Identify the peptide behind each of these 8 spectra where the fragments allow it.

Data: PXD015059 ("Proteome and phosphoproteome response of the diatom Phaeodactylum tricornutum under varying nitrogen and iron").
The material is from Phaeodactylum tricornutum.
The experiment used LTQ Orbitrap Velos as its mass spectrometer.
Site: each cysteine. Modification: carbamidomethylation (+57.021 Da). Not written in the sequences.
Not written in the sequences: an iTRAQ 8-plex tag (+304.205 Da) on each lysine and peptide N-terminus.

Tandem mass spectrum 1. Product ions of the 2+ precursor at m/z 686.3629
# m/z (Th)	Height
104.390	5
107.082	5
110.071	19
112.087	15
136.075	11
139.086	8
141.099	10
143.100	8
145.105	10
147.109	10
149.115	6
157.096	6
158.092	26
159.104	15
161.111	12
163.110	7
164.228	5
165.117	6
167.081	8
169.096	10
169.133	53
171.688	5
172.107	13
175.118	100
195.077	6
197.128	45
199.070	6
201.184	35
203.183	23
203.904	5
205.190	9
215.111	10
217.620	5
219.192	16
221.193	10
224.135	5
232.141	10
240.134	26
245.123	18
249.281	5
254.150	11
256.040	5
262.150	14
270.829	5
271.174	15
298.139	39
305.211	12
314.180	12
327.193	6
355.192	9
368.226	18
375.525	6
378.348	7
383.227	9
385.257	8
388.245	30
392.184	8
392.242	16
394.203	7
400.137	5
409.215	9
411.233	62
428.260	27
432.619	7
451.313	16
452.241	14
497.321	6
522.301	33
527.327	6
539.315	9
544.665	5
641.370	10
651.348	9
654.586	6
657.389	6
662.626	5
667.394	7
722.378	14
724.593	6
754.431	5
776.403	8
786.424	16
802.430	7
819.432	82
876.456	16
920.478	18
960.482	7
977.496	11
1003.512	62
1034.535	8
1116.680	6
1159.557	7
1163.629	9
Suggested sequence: M[Oxidation]TPAEIFSR - 0.99
Formula: C53[13C]7H98N15[15N]O18S
Calculated monoisotopic mass: 1370.7171 Da
Share of listed intensity explained: 31%
Ion assignments: 112.087 -> Imm-R-17, 158.092 -> y1-17, 175.118 -> y1, 245.123 -> y2-17, 262.150 -> y2, 298.139 -> int(PAE), 305.211 -> tag ion, 409.215 -> y3, 452.241 -> b1, 522.301 -> y4, 651.348 -> y5, 657.389 -> b4-64, 722.378 -> y6, 786.424 -> b5-64, 819.432 -> y7, 920.478 -> y8

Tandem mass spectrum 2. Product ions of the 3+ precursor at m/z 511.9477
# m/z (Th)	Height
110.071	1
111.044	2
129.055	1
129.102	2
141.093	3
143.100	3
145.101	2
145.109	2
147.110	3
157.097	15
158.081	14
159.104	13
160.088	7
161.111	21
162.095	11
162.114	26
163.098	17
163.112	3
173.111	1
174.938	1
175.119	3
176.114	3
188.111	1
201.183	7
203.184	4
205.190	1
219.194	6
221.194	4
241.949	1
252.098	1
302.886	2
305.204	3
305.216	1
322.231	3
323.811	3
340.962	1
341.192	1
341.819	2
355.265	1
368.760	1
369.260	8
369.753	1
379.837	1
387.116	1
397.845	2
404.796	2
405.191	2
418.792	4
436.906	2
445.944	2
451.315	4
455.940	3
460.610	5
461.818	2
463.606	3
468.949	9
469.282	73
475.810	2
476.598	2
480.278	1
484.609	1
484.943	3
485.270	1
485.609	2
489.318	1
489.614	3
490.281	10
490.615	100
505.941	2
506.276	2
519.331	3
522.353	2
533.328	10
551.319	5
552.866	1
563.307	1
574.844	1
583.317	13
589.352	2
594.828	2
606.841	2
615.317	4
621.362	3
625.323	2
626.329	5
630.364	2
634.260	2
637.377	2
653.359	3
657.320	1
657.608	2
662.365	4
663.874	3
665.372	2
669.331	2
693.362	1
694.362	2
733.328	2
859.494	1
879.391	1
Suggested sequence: none found

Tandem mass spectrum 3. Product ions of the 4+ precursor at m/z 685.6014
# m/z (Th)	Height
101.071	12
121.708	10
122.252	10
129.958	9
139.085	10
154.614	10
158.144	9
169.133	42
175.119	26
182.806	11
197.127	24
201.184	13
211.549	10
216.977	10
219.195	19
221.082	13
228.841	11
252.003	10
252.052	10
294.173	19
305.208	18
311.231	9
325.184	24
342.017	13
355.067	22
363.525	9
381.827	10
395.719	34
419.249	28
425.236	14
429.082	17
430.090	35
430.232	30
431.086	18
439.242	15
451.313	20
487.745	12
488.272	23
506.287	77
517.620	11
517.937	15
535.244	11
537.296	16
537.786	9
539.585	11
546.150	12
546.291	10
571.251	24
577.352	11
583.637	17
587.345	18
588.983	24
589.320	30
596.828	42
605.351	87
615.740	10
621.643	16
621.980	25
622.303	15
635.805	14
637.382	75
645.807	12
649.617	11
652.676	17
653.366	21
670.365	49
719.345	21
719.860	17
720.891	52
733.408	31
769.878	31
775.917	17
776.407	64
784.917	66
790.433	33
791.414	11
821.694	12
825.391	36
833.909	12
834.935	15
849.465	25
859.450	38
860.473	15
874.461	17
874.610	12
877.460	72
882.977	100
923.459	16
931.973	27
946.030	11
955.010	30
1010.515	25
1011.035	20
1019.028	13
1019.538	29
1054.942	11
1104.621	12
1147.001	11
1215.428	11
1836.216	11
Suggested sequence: NSVQGSPVQTFTQEGS[Phospho]TKR - 0.75; or NSVQGSPVQTFTQEGST[Phospho]KR - 0.15; or NSVQGSPVQTFT[Phospho]QEGSTKR - 0.10
Too few site-determining ions to place the modification firmly.
Ion assignments (first sequence): 101.071 -> Imm-Q, 169.133 -> int(PV-28), 175.119 -> y1, 197.127 -> int(PV), 305.208 -> tag ion, 325.184 -> int(PVQ), 419.249 -> b1, 488.272 -> b2-18, 506.287 -> b2, 546.291 -> y7-98^2+, 577.352 -> a3, 587.345 -> b3-18, 596.828 -> y8-98^2+, 605.351 -> b3, 621.643 -> y13^3+, 621.980 -> y13^3+ M+1, 645.807 -> y8^2+, 670.365 -> y9-98^2+, 719.345 -> y9^2+, 720.891 -> y10-98^2+, 733.408 -> b4, 769.878 -> y10^2+, 784.917 -> y11-98^2+, 790.433 -> b5, 825.391 -> y11-17^2+, 833.909 -> y11^2+, 849.465 -> a6, 859.450 -> b6-18, 877.460 -> b6, 882.977 -> y13-98^2+, 923.459 -> y13-17^2+, 931.973 -> y13^2+, 955.010 -> y15-98^2+, 1019.028 -> y16-98^2+, 1019.538 -> y16-98^2+ M+1

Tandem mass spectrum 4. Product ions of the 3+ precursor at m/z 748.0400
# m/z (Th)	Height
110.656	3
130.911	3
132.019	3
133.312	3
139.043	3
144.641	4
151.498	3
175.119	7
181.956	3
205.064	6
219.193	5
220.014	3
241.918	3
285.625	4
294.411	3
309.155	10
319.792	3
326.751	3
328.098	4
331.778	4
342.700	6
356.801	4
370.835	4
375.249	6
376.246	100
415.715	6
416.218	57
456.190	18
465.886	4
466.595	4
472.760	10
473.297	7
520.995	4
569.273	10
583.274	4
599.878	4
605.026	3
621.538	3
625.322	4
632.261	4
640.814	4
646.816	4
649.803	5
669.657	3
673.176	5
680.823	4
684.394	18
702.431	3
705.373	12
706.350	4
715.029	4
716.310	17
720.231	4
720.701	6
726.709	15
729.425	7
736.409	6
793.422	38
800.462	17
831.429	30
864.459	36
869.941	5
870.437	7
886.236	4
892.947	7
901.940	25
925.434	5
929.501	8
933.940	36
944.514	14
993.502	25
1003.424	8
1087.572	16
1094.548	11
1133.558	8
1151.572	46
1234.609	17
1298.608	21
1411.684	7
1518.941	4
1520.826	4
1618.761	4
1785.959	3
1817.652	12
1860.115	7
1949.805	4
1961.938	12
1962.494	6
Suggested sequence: APPNM[Oxidation]IM[Oxidation]GTEAGTM[Oxidation]LTVR - 0.99
Formula: C86[13C]7H160N25[15N]O31S3
Calculated monoisotopic mass: 2241.1110 Da
Share of listed intensity explained: 65%
Ion assignments: 175.119 -> y1, 205.064 -> int(M[Oxidation]G), 309.155 -> int(PPN), 376.246 -> b1, 456.190 -> int(PPNM[Oxidation]), 473.297 -> b2, 569.273 -> int(PPNM[Oxidation]I), 649.803 -> y12^2+, 684.394 -> b4, 706.350 -> y13^2+, 716.310 -> int(PPNM[Oxidation]IM[Oxidation]), 726.709 -> parent-64^3+, 729.425 -> y7-64, 736.409 -> y6, 793.422 -> y7, 800.462 -> y8-64, 831.429 -> b5, 864.459 -> y8, 901.940 -> y17-64^2+, 925.434 -> y17-17^2+, 929.501 -> y9-64, 933.940 -> y17^2+, 944.514 -> b6, 993.502 -> y9, 1087.572 -> y11-64, 1094.548 -> y10, 1133.558 -> y11-18, 1151.572 -> y11, 1234.609 -> y12-64, 1298.608 -> y12, 1411.684 -> y13

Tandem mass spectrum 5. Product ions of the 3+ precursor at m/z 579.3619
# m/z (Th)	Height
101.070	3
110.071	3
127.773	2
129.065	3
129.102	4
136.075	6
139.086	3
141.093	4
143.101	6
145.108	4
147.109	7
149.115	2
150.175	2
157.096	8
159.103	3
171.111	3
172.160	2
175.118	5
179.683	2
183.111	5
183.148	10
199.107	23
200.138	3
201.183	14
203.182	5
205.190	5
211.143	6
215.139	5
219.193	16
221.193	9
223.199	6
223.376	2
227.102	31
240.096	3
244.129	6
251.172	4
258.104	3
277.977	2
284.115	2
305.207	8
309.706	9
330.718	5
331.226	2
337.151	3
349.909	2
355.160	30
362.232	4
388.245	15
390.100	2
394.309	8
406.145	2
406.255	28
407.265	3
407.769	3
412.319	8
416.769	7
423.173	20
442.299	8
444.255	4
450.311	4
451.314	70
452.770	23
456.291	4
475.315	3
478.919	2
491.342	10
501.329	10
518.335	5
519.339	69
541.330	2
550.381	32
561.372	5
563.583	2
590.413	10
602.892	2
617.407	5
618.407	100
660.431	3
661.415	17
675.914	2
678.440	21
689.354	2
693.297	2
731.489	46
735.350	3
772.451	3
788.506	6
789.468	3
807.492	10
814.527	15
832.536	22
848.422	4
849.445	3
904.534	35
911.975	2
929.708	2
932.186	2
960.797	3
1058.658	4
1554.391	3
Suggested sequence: TIVLTPEQVK - 0.99
Formula: C65[13C]14H138N18[15N]2O22
Calculated monoisotopic mass: 1735.0705 Da
Share of listed intensity explained: 65%
Ion assignments: 101.070 -> Imm-Q, 171.111 -> int(TP-28), 199.107 -> int(TP), 215.139 -> int(LT), 227.102 -> int(PE), 240.096 -> int(EQ-18), 258.104 -> int(EQ), 305.207 -> tag ion, 337.151 -> int(PEQ-18), 355.160 -> int(PEQ), 406.255 -> b1, 407.265 -> b1 M+1, 444.255 -> y5-17^2+, 451.314 -> y1, 452.770 -> y5^2+, 491.342 -> a2, 501.329 -> b2-18, 519.339 -> b2, 550.381 -> y2, 590.413 -> a3, 618.407 -> b3, 660.431 -> y3-18, 661.415 -> y3-17, 678.440 -> y3, 731.489 -> b4, 789.468 -> y4-18, 814.527 -> b5-18, 832.536 -> b5, 904.534 -> y5

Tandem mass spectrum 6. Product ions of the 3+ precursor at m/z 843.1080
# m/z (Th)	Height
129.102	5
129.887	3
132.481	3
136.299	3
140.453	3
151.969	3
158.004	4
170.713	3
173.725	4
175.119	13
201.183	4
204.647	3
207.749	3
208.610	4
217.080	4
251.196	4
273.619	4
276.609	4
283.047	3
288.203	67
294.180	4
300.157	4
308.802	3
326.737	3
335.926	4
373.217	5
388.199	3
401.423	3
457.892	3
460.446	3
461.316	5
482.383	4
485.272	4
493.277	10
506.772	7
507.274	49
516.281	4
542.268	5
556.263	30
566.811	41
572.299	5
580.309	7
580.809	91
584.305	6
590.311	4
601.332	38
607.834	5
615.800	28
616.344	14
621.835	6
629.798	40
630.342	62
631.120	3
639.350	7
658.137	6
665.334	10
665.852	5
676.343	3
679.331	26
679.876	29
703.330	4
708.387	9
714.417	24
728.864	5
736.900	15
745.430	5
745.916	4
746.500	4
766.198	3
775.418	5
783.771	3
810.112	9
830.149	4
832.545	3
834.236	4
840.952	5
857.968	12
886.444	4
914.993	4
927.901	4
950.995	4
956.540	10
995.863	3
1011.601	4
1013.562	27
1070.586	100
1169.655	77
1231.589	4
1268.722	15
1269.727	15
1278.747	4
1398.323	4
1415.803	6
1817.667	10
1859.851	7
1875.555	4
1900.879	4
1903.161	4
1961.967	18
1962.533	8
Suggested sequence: no reliable match

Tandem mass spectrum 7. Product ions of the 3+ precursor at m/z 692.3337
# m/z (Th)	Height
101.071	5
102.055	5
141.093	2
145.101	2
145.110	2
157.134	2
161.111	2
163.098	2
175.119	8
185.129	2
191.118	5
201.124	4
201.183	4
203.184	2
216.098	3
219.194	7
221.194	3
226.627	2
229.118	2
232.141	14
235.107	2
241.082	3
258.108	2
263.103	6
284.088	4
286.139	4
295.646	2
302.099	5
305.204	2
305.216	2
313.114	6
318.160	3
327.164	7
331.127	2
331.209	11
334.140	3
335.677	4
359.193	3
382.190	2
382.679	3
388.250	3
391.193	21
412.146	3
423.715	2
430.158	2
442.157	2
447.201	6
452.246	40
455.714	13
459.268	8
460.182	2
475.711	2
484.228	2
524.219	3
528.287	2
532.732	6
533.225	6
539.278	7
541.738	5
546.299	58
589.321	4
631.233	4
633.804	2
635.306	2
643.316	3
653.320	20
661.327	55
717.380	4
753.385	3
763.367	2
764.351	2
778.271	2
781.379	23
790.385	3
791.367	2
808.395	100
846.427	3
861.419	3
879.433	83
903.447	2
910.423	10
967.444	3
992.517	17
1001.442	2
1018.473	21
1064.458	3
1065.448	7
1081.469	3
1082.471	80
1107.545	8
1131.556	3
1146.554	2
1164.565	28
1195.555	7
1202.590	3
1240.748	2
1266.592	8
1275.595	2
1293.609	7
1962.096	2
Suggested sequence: M[Oxidation]SNQEGDLAFDSQVGR at M+1 - 0.99
Formula: C78[13C]7H136N25[15N]O32S
Calculated monoisotopic mass: 2072.9740 Da
Share of listed intensity explained: 82%
Ion assignments: 101.071 -> Imm-Q, 102.055 -> Imm-E, 157.134 -> int(LA-28), 175.119 -> y1, 185.129 -> int(LA), 201.124 -> int(DL-28), 216.098 -> int(SQ), 229.118 -> int(DL), 232.141 -> y2, 235.107 -> int(FD-28), 258.108 -> int(QE), 263.103 -> int(FD), 284.088 -> int(EGD-18), 286.139 -> int(GDL), 302.099 -> int(EGD), 305.216 -> tag ion, 313.114 -> int(DSQ-18), 331.127 -> int(DSQ), 331.209 -> y3, 334.140 -> int(AFD), 430.158 -> int(QEGD), 452.246 -> b1, 459.268 -> y4, 528.287 -> y5-18, 539.278 -> b2, 546.299 -> y5, 589.321 -> b3-64, 643.316 -> y6-18, 653.320 -> b3, 661.327 -> y6, 717.380 -> b4-64, 753.385 -> a4, 763.367 -> b4-18, 764.351 -> b4-17, 781.379 -> b4, 790.385 -> y7-18, 791.367 -> y7-17, 808.395 -> y7, 846.427 -> b5-64, 861.419 -> y8-18, 879.433 -> y8, 903.447 -> b6-64, 910.423 -> b5, 967.444 -> b6, 992.517 -> y9, 1018.473 -> b7-64, 1064.458 -> b7-18, 1065.448 -> b7-17, 1082.471 -> b7, 1107.545 -> y10, 1131.556 -> b8-64, 1146.554 -> y11-18, 1164.565 -> y11, 1195.555 -> b8, 1202.590 -> b9-64, 1266.592 -> b9, 1275.595 -> y12-18, 1293.609 -> y12

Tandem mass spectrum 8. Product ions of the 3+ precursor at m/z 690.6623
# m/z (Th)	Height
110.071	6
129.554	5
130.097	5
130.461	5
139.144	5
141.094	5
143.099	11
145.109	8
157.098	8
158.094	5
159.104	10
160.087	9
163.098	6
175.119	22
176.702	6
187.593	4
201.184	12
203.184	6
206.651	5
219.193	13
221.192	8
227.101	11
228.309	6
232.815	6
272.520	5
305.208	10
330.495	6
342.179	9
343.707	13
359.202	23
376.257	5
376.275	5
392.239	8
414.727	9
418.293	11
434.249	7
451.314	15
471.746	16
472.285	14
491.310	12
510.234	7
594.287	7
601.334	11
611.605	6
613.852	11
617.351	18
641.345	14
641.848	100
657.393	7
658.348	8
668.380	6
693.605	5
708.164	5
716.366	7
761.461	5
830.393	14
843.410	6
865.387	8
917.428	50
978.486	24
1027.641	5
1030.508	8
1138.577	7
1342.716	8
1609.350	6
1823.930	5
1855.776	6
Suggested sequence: SVGS[Phospho]PNNLSNDELPSR - 0.99
Formula: C75[13C]7H137N25[15N]O34P
Calculated monoisotopic mass: 2068.9733 Da
Share of listed intensity explained: 30%
Ion assignments: 158.094 -> y1-17, 175.119 -> y1, 305.208 -> tag ion, 342.179 -> y3-17, 359.202 -> y3, 392.239 -> b1, 472.285 -> y4, 491.310 -> b2, 601.334 -> y5, 617.351 -> b4-98, 716.366 -> y6, 830.393 -> y7, 917.428 -> y8, 1030.508 -> y9